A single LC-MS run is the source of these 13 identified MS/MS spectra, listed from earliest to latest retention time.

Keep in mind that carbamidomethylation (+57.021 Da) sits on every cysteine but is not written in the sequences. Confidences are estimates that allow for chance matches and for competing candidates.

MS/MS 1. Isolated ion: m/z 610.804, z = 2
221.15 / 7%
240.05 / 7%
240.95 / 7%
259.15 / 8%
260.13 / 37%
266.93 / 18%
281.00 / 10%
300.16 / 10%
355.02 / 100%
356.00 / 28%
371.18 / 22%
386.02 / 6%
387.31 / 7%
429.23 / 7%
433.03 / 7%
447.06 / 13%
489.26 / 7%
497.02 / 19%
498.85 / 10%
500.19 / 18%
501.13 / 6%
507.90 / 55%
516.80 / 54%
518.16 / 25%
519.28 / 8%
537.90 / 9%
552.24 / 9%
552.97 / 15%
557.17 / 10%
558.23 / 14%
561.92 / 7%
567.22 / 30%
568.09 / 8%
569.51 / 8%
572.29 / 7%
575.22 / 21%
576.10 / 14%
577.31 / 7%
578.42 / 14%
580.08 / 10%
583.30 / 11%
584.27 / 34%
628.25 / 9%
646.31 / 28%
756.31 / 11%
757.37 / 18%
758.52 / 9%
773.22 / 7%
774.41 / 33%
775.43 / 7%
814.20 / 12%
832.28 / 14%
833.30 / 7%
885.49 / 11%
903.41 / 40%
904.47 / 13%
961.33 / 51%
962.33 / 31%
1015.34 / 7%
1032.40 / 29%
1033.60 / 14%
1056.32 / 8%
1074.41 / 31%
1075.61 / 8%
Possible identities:
1. STEEQKEEIK	0.99
PTMs: none; Calculated mass: 1219.5932 Da; Protein's organism: Schizosaccharomyces pombe
Marked peaks: 260.13 [y2] | 518.16 [y4] | 646.31 [y5] | 774.41 [y6] | 903.41 [y7] | 1032.40 [y8] | 516.80 [y8++] | 567.22 [y9++] | 447.06 [b4] | 575.22 [b5] | 832.28 [b7] | 961.33 [b8] | 1074.41 [b9] | 537.90 [b9++] | 371.18 [y3-H2O] | 500.19 [y4-H2O] | 757.37 [y6-NH3] | 1015.34 [y8-NH3] | 300.16 [b3-H2O] | 429.23 [b4-H2O] | 557.17 [b5-H2O] | 814.20 [b7-H2O] | 1056.32 [b9-H2O] | 558.23 [b5-NH3 or y9-H2O++] | 519.28 [y4 isotope] | 758.52 [y6-NH3 isotope] | 775.43 [y6 isotope] | 833.30 [b7 isotope] | 904.47 [y7 isotope] | 962.33 [b8 isotope] | 1075.61 [b9 isotope]

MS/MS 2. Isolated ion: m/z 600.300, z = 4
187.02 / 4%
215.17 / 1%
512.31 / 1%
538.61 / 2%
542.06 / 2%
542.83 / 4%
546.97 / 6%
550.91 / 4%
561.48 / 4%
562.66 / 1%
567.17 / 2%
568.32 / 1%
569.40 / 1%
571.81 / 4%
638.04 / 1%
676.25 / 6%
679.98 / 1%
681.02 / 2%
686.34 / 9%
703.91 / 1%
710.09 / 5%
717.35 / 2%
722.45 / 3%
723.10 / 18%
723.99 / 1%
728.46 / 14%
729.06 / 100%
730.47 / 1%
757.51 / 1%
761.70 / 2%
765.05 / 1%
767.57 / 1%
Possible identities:
1. DVGTNNETHRKNHQYMGLRK	0.90
PTMs: none; Calculated mass: 2397.1720 Da; Protein's organism: Schizosaccharomyces pombe
Marked peaks: 676.25 [y16+++] | 729.06 [y18+++] | 723.10 [y18-H2O+++ or y18-NH3+++]

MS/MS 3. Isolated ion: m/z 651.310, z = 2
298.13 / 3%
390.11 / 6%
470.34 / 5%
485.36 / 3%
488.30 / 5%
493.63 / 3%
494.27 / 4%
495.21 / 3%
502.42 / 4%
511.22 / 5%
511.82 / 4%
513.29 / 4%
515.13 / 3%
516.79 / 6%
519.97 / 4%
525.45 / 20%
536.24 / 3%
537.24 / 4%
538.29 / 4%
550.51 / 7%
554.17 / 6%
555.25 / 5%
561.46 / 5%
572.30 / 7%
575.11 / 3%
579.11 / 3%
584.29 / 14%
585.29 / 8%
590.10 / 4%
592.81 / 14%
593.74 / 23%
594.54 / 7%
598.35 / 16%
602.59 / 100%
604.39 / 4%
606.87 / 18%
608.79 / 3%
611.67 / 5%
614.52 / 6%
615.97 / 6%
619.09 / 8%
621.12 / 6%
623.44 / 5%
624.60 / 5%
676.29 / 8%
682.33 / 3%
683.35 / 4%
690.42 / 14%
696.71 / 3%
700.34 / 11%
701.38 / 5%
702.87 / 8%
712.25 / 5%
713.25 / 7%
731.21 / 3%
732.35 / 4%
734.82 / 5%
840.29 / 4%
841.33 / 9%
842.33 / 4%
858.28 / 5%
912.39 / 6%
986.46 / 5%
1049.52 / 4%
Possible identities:
1. DSIKQQPDHYA	0.99
PTMs: none; Calculated mass: 1300.6048 Da; Protein's organism: Schizosaccharomyces pombe
Marked peaks: 390.11 [y3] | 858.28 [y7] | 986.46 [y8] | 593.74 [y10++] | 572.30 [b5] | 700.34 [b6] | 912.39 [b8] | 1049.52 [b9] | 525.45 [b9++] | 606.87 [b10++] | 584.29 [y5-H2O] | 712.25 [y6-H2O] | 713.25 [y6-NH3] | 841.33 [y7-NH3] | 298.13 [b3-H2O] | 682.33 [b6-H2O] | 683.35 [b6-NH3] | 701.38 [b6 isotope] | 842.33 [y7-NH3 isotope]

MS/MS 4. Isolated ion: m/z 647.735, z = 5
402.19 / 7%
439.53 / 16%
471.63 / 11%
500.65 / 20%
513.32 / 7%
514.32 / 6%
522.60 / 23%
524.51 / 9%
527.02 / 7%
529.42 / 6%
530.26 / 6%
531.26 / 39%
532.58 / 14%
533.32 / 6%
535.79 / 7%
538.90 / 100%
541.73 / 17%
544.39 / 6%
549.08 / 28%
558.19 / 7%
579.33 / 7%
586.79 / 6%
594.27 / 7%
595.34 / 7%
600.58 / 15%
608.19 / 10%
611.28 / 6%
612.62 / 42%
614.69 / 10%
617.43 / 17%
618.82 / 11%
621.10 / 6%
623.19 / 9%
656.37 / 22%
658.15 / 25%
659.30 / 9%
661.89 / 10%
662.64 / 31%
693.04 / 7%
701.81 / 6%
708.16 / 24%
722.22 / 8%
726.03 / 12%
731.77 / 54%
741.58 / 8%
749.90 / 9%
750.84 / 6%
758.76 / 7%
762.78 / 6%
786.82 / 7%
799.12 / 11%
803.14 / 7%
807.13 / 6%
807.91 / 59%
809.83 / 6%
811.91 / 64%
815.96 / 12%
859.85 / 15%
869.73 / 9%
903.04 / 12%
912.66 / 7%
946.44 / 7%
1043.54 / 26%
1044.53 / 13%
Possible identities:
1. DTSRGVRKSKAGAPSDPSSVHAPSSLEKPAGTG	0.90
PTMs: none; Calculated mass: 3233.6389 Da; Protein's organism: Schizosaccharomyces pombe
Marked peaks: 402.19 [y5] | 946.44 [y10] | 1043.54 [y11] | 811.91 [y17++] | 912.66 [y19++] | 658.15 [b13++] | 749.90 [b15++] | 807.91 [b16++] | 538.90 [b16+++] | 731.77 [b22+++] | 1044.53 [y11 isotope]

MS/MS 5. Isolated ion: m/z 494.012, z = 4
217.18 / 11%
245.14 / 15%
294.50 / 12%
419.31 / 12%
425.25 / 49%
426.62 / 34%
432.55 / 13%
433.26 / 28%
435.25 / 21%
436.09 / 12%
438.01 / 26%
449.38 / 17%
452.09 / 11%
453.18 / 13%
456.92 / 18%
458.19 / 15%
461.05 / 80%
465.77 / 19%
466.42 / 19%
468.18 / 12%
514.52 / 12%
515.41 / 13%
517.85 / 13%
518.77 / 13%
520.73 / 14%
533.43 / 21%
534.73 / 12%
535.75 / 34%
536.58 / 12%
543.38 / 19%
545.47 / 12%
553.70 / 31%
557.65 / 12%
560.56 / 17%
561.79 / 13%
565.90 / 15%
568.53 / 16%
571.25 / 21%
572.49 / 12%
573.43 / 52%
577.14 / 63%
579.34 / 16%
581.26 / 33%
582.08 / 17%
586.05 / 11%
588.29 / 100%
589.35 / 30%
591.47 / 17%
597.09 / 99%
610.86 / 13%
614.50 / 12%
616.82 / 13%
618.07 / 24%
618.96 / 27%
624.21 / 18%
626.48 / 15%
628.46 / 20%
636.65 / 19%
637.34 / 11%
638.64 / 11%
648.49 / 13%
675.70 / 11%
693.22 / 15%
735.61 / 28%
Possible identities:
1. DEMKSSPKLQQIYHRL	0.99
PTMs: none; Calculated mass: 1972.0200 Da; Protein's organism: Schizosaccharomyces pombe
Marked peaks: 425.25 [y3] | 588.29 [y4] | 535.75 [y8++] | 648.49 [y10++] | 735.61 [y12++] | 577.14 [y14+++] | 245.14 [b2] | 589.35 [y4 isotope]

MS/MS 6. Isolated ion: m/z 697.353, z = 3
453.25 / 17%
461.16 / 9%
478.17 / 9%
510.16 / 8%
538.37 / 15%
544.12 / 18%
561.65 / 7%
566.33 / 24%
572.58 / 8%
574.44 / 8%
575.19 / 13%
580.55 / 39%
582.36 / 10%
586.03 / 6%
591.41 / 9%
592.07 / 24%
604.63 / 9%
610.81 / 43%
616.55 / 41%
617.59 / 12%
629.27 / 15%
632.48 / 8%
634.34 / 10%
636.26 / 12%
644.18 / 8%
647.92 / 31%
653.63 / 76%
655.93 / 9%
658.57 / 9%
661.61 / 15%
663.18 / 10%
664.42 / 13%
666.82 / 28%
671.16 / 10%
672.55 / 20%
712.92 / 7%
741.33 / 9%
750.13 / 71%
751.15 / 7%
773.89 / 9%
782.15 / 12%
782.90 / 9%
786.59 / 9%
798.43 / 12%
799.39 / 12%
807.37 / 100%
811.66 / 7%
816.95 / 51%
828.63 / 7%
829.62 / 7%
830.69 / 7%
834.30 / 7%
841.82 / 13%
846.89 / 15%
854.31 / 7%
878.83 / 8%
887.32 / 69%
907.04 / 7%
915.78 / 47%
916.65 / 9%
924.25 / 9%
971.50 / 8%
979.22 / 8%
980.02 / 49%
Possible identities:
1. DKHEPAPLVRIELNCGQGG	0.99
PTMs: only the fixed ones; Calculated mass: 2089.0375 Da; Protein's organism: Schizosaccharomyces pombe
Marked peaks: 478.17 [y5] | 592.07 [y6] | 834.30 [y8] | 658.57 [y12++] | 924.25 [y17++] | 616.55 [y17+++] | 510.16 [b4] | 572.58 [b10++] | 750.13 [b13++] | 807.37 [b14++] | 887.32 [b15++] | 915.78 [b16++] | 610.81 [b16+++] | 653.63 [b17+++] | 461.16 [y5-NH3] | 575.19 [y6-NH3]

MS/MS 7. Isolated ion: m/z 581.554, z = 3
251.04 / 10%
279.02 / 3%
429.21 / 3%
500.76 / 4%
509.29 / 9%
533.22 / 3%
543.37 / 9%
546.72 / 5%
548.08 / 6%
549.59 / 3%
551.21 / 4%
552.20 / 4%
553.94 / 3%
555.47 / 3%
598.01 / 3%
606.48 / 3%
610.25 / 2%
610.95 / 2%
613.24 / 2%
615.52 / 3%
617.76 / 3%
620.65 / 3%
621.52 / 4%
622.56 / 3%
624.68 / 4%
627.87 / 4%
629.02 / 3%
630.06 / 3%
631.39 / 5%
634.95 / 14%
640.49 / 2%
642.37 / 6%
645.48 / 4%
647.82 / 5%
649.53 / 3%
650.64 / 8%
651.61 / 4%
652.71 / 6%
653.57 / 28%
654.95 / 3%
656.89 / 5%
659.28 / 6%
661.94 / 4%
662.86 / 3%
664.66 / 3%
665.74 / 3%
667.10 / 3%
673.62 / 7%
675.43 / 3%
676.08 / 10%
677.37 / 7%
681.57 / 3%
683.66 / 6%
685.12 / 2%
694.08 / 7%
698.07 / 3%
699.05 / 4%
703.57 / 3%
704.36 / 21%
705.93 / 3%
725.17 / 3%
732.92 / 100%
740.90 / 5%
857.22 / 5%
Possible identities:
1. DYGGWFCPCHGSHY	0.90
PTMs: only the fixed ones; Calculated mass: 1741.6402 Da; Protein's organism: Schizosaccharomyces pombe
Marked peaks: 509.29 [y8++] | 676.08 [y10++] | 704.36 [y11++] | 732.92 [y12++] | 543.37 [y13+++] | 279.02 [b2] | 251.04 [a2]

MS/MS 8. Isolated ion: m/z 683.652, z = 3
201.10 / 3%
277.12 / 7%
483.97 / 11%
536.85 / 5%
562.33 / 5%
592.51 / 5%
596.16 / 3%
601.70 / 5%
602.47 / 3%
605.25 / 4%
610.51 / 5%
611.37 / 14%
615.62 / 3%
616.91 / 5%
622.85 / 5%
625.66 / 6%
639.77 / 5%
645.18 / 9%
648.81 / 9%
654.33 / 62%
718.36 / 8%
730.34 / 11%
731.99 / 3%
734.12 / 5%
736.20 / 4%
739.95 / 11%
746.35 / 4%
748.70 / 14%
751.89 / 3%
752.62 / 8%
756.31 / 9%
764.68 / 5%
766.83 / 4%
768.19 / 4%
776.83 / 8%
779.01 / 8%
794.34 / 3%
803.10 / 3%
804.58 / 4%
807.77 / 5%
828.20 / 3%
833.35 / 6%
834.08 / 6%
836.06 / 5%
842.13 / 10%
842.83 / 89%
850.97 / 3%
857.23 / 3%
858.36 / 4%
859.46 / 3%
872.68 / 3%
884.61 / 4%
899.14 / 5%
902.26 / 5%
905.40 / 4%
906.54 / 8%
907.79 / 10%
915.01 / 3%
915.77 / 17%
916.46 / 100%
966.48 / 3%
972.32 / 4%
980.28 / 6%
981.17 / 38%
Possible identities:
1. DHCAKKLLPWMDGMFEA	0.99
PTMs: only the fixed ones; Calculated mass: 2047.9318 Da; Protein's organism: Schizosaccharomyces pombe
Marked peaks: 899.14 [y15++] | 966.48 [b8] | 748.70 [b12++] | 776.83 [b13++] | 842.83 [b14++] | 915.77 [b15++] | 611.37 [b15+++] | 654.33 [b16+++] | 201.10 [y2-H2O] | 483.97 [b8++ or b4]

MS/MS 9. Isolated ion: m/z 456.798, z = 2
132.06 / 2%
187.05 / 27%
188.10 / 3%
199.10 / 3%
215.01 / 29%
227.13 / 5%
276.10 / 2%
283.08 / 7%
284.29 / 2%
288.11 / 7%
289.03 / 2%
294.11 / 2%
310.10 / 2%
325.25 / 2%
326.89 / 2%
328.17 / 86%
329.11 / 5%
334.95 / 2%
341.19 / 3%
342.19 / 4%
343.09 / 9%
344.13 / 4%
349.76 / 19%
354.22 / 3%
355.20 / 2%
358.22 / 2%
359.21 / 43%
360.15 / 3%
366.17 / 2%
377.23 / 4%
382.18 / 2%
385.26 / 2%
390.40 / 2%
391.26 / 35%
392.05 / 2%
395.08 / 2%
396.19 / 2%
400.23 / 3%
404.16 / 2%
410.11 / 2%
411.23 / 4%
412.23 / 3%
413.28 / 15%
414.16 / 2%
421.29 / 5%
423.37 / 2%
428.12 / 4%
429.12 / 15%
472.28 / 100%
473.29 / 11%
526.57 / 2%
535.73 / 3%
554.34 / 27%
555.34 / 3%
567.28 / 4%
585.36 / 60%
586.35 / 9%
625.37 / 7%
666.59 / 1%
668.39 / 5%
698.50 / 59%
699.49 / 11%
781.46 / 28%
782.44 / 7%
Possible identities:
1. DVLILARL	0.99
PTMs: none; Calculated mass: 911.5804 Da; Protein's organism: Schizosaccharomyces pombe
Marked peaks: 132.06 [y1] | 288.11 [y2] | 359.21 [y3] | 472.28 [y4] | 585.36 [y5] | 698.50 [y6] | 349.76 [y6++] | 215.01 [b2] | 328.17 [b3] | 554.34 [b5] | 625.37 [b6] | 781.46 [b7] | 391.26 [b7++] | 341.19 [y3-H2O] | 342.19 [y3-NH3] | 423.37 [b4-H2O] | 187.05 [a2] | 413.28 [a4] | 360.15 [y3 isotope] | 473.29 [y4 isotope] | 555.34 [b5 isotope] | 586.35 [y5 isotope] | 699.49 [y6 isotope] | 782.44 [b7 isotope]

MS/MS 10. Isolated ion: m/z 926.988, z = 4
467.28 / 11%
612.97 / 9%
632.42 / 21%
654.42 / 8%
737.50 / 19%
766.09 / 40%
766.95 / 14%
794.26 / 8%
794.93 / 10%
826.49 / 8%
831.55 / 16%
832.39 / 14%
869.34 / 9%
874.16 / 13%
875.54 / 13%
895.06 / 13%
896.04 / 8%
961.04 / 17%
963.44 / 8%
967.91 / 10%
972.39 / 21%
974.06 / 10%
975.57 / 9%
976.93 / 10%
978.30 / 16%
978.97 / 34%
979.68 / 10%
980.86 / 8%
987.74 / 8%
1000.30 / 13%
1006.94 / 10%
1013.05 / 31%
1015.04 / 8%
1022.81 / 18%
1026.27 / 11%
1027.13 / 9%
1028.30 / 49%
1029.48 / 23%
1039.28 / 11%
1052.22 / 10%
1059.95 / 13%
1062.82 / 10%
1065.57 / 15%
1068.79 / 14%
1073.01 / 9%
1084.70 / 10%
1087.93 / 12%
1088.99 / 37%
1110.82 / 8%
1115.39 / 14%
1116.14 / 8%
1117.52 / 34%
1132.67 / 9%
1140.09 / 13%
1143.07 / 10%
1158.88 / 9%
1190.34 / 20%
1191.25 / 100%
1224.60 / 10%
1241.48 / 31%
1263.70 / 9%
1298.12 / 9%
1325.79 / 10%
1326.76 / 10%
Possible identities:
1. DAFGKHNEVLLTPDIVFFMGPIPEIREATPITH	0.90
PTMs: none; Calculated mass: 3703.9072 Da; Protein's organism: Schizosaccharomyces pombe
Marked peaks: 467.28 [y4] | 1263.70 [y11] | 632.42 [y11++] | 737.50 [y13++] | 766.09 [y14++] | 831.55 [y15++] | 978.97 [y17++] | 1028.30 [y18++] | 1084.70 [y19++] | 794.26 [y21+++] | 1241.48 [y22++] | 1224.60 [b11] | 612.97 [b11++] | 875.54 [b16++] | 1022.81 [b18++] | 1087.93 [b19++] | 1325.79 [b12 or b24-H2O++]

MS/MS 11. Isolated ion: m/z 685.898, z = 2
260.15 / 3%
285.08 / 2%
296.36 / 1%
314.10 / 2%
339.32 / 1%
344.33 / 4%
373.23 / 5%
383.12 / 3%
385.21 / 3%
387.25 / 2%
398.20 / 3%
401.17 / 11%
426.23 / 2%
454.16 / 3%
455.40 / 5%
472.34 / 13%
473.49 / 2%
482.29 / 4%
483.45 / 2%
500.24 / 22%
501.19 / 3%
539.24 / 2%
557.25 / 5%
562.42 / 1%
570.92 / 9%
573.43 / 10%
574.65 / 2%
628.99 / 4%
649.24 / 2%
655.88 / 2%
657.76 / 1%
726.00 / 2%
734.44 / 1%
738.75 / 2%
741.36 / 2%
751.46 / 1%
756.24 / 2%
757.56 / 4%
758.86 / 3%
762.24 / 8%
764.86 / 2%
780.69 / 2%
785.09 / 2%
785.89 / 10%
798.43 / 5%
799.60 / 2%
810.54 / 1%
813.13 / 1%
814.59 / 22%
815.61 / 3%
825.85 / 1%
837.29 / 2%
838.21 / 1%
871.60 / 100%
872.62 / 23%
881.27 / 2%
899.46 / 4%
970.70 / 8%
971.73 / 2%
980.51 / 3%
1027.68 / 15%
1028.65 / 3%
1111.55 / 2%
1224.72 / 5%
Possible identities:
1. DDLGVGGALTVLLK	0.99
PTMs: none; Calculated mass: 1369.7817 Da; Protein's organism: Schizosaccharomyces pombe
Marked peaks: 260.15 [y2] | 472.34 [y4] | 573.43 [y5] | 757.56 [y7] | 814.59 [y8] | 871.60 [y9] | 970.70 [y10] | 1027.68 [y11] | 570.92 [y12++] | 401.17 [b4] | 500.24 [b5] | 557.25 [b6] | 798.43 [b9] | 899.46 [b10] | 1111.55 [b12] | 1224.72 [b13] | 455.40 [y4-NH3] | 383.12 [b4-H2O] | 482.29 [b5-H2O] | 539.24 [b6-H2O] | 980.51 [b11-H2O] | 473.49 [y4 isotope] | 483.45 [b5-H2O isotope] | 501.19 [b5 isotope] | 799.60 [b9 isotope] | 815.61 [y8 isotope] | 872.62 [y9 isotope] | 971.73 [y10 isotope] | 1028.65 [y11 isotope]

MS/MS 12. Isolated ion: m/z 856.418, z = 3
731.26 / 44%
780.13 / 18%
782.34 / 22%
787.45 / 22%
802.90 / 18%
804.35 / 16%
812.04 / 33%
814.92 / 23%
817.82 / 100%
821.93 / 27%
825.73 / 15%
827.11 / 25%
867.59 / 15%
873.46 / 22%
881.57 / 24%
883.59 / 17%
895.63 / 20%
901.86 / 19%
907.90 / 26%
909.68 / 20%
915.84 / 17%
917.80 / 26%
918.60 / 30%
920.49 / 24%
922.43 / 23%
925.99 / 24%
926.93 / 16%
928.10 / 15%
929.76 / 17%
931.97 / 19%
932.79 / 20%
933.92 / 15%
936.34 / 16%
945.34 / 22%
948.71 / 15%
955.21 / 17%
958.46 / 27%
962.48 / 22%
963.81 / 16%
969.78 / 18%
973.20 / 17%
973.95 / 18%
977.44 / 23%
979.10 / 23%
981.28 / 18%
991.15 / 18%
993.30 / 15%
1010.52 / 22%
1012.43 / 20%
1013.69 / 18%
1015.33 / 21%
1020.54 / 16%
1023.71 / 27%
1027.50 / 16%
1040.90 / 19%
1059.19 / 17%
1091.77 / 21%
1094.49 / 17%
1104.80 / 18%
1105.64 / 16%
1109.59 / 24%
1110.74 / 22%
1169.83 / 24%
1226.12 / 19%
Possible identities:
1. DQAAEFATQMFNSNPSINLEKIV	0.90
PTMs: none; Calculated mass: 2566.2374 Da; Protein's organism: Schizosaccharomyces pombe
Marked peaks: 867.59 [y15++] | 1091.77 [y19++] | 962.48 [b9] | 827.11 [b15++] | 817.82 [b15-H2O++]

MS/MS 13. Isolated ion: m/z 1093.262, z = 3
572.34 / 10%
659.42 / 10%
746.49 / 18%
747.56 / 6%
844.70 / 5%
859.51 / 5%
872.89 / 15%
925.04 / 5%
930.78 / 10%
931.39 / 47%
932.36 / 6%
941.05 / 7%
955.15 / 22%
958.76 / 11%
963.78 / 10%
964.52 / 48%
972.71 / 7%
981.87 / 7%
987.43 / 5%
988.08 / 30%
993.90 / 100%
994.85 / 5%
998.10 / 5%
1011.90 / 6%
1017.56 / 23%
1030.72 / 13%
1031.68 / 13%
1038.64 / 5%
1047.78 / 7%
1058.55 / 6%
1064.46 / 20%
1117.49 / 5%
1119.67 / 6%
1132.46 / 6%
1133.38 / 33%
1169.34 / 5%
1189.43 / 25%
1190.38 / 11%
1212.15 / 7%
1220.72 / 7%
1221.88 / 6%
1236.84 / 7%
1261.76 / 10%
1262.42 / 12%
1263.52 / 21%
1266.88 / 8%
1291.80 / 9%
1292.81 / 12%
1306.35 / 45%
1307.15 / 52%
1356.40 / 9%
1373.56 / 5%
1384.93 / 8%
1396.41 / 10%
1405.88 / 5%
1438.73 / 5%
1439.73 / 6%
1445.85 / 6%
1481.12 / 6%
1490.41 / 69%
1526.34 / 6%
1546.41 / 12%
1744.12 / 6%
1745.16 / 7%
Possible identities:
1. DLAPNGVSFLGNVLHPAGNIATFLLSSGLGRVA	0.90
PTMs: none; Calculated mass: 3276.7619 Da; Protein's organism: Schizosaccharomyces pombe
Marked peaks: 572.34 [y6] | 659.42 [y7] | 746.49 [y8] | 859.51 [y9] | 972.71 [y10] | 1119.67 [y11] | 1220.72 [y12] | 1291.80 [y13] | 1744.12 [y18] | 872.89 [y18++] | 941.05 [y19++] | 1189.43 [y24++] | 1306.35 [y26++] | 1017.56 [y31+++] | 1266.88 [b25++] | 1438.73 [b29++] | 1030.72 [b31+++] | 993.90 [b20++ or y30+++] | 747.56 [y8 isotope] | 1221.88 [y12 isotope] | 1745.16 [y18 isotope]

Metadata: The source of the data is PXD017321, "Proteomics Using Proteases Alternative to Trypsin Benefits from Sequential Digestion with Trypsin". The sample is from Schizosaccharomyces pombe OY26. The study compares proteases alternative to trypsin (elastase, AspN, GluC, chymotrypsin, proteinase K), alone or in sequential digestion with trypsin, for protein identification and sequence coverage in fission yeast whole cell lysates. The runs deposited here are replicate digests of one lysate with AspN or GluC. The sample was digested using Asp-N. The measurements used LTQ Orbitrap Elite as the mass spectrometer and CID for fragmentation. The fragment scans are low resolution (about ±0.5 m/z).